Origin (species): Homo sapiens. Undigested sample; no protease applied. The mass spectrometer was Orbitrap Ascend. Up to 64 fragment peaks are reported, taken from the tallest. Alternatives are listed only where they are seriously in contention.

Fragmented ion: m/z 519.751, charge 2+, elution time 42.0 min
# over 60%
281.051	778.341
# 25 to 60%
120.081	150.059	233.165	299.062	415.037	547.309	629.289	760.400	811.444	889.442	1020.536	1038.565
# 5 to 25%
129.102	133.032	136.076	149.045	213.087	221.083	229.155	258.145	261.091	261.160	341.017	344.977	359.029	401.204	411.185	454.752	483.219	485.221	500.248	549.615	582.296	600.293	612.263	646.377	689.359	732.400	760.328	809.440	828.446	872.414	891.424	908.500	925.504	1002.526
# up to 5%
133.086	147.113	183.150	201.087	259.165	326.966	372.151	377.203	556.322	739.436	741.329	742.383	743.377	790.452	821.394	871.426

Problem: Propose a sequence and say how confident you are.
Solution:
- FIKEGNAEM (99%)

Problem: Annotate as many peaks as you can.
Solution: 778.341 -> y7, 233.165 -> a2, 120.081 -> imm. F, 150.059 -> y1, 889.442 -> b8, 760.400 -> b7, 261.091 -> y2-18, 891.424 -> y8, 689.359 -> b6, 732.400 -> a7, 872.414 -> b8-17, 760.328 -> y7-18, 261.160 -> b2, 742.383 -> b7-18, 871.426 -> b8-18, 372.151 -> internal-EGNA, 743.377 -> b7-17
Probable second peptide in the scan: QTYVGITEK, charge 2, m/z 519.78; its peaks: 147.113 -> y1, 377.203 -> y3, 547.309 -> y5, 646.377 -> y6, 809.440 -> y7